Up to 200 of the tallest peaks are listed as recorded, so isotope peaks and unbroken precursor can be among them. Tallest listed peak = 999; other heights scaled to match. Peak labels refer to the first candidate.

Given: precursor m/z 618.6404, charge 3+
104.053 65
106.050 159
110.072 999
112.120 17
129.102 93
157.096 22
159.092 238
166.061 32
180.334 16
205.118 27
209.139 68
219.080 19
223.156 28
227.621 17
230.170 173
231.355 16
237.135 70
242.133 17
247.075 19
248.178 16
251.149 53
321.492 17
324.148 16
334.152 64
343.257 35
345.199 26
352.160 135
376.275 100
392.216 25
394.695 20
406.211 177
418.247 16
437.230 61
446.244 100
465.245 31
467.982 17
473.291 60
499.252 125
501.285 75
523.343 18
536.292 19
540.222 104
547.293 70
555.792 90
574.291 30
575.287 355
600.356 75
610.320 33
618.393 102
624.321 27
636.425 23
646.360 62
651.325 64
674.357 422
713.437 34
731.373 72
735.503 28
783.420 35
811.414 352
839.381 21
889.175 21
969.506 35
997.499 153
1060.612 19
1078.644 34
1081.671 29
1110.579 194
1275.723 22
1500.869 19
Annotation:
| m/z | ion |
|---|---|
| 106.050 | y1 |
| 205.118 | y2 |
| 446.244 | b2 |
| 575.287 | b3 |
| 674.357 | b4 |
| 811.414 | b5 |
| 406.211 | b5²⁺ |
| 997.499 | b6 |
| 499.252 | b6²⁺ |
| 1110.579 | b7 |
| 555.792 | b7²⁺ |
| 624.321 | b8²⁺ |
| 731.373 | b10²⁺ |
| 418.247 | a2 |
| 547.293 | a3 |
| 646.360 | a4 |
| 783.420 | a5 |
| 969.506 | a6 |
| 129.102 | GV-CO internal |
| 157.096 | GV internal |
| 209.139 | VH-CO internal |
| 219.080 | DM-CO internal |
| 223.156 | LH-CO internal |
| 237.135 | VH internal |
| 247.075 | DM internal |
| 251.149 | LH internal |
| 324.148 | HW internal |
| 352.160 | HVD internal |
| 437.230 | HWL internal |
| 465.245 | LHVD internal |
| 574.291 | HWLH internal |
| 104.053 | Imm-M |
| 110.072 | Imm-H |
| 159.092 | Imm-W |
| 230.170 | cleaved tag |
Peptide call: (tmt)-SEEVHWLHVDMGVS
Est. probability: 0.99
Competing matches: nothing close
Modifications: a TMT 6/10/11-plex tag on the N-terminus
Formula: C79[13C]4H125N20[15N]O25S
Error: +0.7 ppm
Matched intensity: 79%
Backbone bonds with an ion: 10 of 13
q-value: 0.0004
Source protein: Focal adhesion kinase 1 (PTK2, Q05397)
Residues: 92-105
Neutral mass: 1852.899 Da
Specificity: one end was not made by the enzyme

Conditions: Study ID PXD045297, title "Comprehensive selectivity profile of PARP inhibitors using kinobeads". Species: Homo sapiens. Kinobeads competition pull-down with PARP inhibitors (olaparib, talazoparib, niraparib) in a lysate mix of human cell lines and placenta, in a 9-point dose-response with TMT quantification. The aim is to find kinase off-targets of each inhibitor. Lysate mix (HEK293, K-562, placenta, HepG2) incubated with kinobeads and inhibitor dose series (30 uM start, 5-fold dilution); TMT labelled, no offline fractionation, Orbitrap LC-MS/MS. Sample details: material: lysate mix of HEK293, K-562, HepG2 cells and placenta; method: kinobeads pull-down, TMT labelled. Proteins were subjected to digestion with trypsin.